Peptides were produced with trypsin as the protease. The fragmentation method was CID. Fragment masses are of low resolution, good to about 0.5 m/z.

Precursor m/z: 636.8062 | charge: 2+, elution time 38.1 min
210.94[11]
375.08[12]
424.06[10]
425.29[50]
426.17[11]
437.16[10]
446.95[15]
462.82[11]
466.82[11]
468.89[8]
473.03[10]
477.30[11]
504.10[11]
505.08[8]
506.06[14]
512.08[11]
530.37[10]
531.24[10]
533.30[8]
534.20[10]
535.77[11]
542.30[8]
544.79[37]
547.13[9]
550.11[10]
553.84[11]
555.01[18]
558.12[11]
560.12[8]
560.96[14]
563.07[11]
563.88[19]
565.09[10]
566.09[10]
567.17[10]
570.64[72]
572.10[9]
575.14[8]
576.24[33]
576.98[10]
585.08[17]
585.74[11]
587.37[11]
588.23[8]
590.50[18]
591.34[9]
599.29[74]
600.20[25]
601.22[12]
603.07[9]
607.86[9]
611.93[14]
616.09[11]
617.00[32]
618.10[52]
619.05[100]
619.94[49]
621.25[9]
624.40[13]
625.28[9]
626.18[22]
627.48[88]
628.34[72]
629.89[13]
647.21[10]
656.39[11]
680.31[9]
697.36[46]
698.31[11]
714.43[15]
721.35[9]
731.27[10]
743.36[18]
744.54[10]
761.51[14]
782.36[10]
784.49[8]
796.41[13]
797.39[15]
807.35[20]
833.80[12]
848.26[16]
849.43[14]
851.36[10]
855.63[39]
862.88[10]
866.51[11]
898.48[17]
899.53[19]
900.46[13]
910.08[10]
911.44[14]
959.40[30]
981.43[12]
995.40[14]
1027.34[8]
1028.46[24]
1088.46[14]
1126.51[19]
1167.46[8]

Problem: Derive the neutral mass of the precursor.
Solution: Applying (m/z − 1.00728) × 2 yields 1271.598 Da.

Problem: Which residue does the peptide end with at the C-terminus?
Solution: G = glycine.

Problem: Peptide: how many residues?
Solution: A total of 12 residues.

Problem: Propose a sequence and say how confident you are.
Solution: AIEYVANHPMAG, 99%

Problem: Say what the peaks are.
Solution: y4 = 375.08; b4 = 477.30; y5 = 512.08; y10++ = 544.79; b5 = 576.24; b11++ = 599.29; y6 = 626.18; precursor-H2O++ = 627.48; b6 = 647.21; y7 = 697.36; y7 M+1 = 698.31; b7-H2O = 743.36; b7-H2O M+1 = 744.54; y8 = 796.41; b8 = 898.48; y9 = 959.40; b9 = 995.40; y10 = 1088.46; b10 = 1126.51

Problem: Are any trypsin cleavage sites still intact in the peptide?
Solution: The peptide contains none.